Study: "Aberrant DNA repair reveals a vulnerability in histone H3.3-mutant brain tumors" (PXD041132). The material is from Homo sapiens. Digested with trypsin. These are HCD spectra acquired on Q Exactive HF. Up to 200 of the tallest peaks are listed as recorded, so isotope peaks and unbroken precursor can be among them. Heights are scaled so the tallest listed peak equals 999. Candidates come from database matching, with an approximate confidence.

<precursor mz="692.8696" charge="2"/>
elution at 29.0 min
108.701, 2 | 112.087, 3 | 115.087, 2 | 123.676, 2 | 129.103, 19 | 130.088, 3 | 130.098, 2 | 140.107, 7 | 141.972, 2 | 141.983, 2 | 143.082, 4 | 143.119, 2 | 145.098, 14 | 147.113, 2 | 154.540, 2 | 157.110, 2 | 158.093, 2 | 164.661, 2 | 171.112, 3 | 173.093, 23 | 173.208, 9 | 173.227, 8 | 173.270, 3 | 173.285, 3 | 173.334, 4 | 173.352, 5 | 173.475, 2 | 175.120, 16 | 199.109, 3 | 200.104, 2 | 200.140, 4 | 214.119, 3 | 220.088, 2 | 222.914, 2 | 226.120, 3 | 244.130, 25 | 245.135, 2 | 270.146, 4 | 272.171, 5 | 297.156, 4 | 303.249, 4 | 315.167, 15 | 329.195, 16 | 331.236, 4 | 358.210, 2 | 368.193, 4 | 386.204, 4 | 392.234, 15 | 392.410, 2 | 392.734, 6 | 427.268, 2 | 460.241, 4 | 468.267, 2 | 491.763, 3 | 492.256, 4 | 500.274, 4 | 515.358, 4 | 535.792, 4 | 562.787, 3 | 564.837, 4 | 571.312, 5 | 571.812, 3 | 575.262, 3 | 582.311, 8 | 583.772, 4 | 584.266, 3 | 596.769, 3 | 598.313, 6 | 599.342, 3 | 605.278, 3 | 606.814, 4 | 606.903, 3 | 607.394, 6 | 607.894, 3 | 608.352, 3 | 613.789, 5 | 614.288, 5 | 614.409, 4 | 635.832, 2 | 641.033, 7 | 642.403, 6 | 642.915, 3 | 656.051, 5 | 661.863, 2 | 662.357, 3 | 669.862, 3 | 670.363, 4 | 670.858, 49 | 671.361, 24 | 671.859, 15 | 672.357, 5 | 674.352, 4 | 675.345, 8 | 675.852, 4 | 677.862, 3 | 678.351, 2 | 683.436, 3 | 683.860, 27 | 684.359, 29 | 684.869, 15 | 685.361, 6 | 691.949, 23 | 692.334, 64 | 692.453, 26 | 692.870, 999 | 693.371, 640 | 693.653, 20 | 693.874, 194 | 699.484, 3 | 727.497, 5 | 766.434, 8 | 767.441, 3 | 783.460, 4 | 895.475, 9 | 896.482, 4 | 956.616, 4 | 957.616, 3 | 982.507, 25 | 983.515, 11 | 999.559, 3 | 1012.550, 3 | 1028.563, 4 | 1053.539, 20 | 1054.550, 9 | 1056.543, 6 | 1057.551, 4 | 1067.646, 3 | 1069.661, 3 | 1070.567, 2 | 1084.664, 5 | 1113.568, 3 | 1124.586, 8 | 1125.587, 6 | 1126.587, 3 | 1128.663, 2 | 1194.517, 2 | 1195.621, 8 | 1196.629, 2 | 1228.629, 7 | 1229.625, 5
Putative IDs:
* TAAAASEK[Propionyl]NRGPR (90%)
Elemental formula: C56H97N21O20 | Calculated monoisotopic mass: 1383.7219 Da | Precursor mass error: +2.0 ppm | Share of listed intensity explained: 81% | Protein: Leydig cell tumor 10 kDa protein homolog (C19orf53, Q9UNZ5) | Taxon: Homo sapiens | Order not shown by the fragments: T1-A2, S6-E7, N9-R10
Ion assignments: imm. R-NH3 112.087; int(AA-CO) 115.087; int(AA) 143.082; a2 145.098; y1-H2O 157.110; y1-NH3 158.093; b2 173.093; y1 175.120; int(AAA) 214.119; b3-H2O 226.120; b3 244.130; b3 13C 245.135; y2 272.171; b4-H2O 297.156; b4 315.167; y3 329.195; a5 358.210; b5-H2O 368.193; b5 386.204; y6++ 392.234; y6++ 13C 392.734; y4-NH3 468.267; y8-NH3++ 491.763; y8++ 500.274; y9++ 535.792; y10-NH3++ 562.787; y10++ 571.312; y10++ 13C 571.812; y5-NH3 582.311; b7-H2O 584.266; y11-NH3++ 598.313; y5 599.342; precursor-H2O++ 683.860; precursor-NH3++ 684.359; precursor++ 692.870; precursor++ 13C 693.371; precursor++ 13C2 693.874; y6-NH3 766.434; y6-NH3 13C 767.441; y6 783.460; y7-NH3 895.475; y7-NH3 13C 896.482; y8-NH3 982.507; y8-NH3 13C 983.515; y9-NH3 1053.539; y9-NH3 13C 1054.550; b10 1056.543; b10 13C 1057.551; y9 1070.567; b11 1113.568; y10-NH3 1124.586; y10-NH3 13C 1125.587; y10-NH3 13C2 1126.587; y11-NH3 1195.621; y11-NH3 13C 1196.629